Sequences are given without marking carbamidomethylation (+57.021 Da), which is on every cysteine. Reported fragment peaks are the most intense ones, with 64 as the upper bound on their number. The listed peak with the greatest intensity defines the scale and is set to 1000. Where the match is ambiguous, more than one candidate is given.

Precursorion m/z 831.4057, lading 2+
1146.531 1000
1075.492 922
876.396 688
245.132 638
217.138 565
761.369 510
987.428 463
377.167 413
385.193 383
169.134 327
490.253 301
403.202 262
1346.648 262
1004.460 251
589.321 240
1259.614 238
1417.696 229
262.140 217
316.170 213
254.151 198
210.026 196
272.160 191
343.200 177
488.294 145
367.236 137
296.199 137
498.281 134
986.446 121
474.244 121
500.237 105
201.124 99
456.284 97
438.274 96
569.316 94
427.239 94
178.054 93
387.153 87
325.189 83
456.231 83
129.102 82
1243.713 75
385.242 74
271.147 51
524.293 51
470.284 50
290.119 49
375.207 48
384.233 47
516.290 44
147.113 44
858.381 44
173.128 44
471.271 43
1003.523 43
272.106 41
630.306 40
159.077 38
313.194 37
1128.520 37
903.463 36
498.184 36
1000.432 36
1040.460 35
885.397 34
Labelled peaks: 129.102 -> y1-18 | 147.113 -> y1 | 159.077 -> internal AS | 173.128 -> internal SL-28 | 201.124 -> internal SL | 217.138 -> a2 | 245.132 -> b2 | 254.151 -> internal ASL-18 | 262.140 -> y2 | 272.106 -> internal MAS-18 | 272.160 -> internal ASL | 290.119 -> internal MAS | 316.170 -> b3 | 343.200 -> internal ASLA | 375.207 -> a4 | 377.167 -> y3 | 385.193 -> b4-18 | 387.153 -> internal DGDV | 403.202 -> b4 | 488.294 -> a5 | 490.253 -> y4 | 498.281 -> b5-18 | 516.290 -> b5 | 569.316 -> b6-18 | 589.321 -> y5 | 630.306 -> y12^2 | 761.369 -> y7 | 858.381 -> y8-18 | 876.396 -> y8 | 986.446 -> y9-18 | 987.428 -> y9-17 | 1004.460 -> y9 | 1075.492 -> y10 | 1128.520 -> y11-18 | 1146.531 -> y11 | 1259.614 -> y12 | 1346.648 -> y13 | 1417.696 -> y14
Candidates: {"LMASLAAQDGDVIDDK": 0.99}
Modified residues: none | Chemical formula: C69H116N18O27S | Backbone bonds with an ion: 13 of 15 | Measured neutral mass: 1660.797 Da | Residues whose order the peaks leave open: L1-M2, G10-D11

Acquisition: Proteins were digested with trypsin. Which instrument? Q Exactive.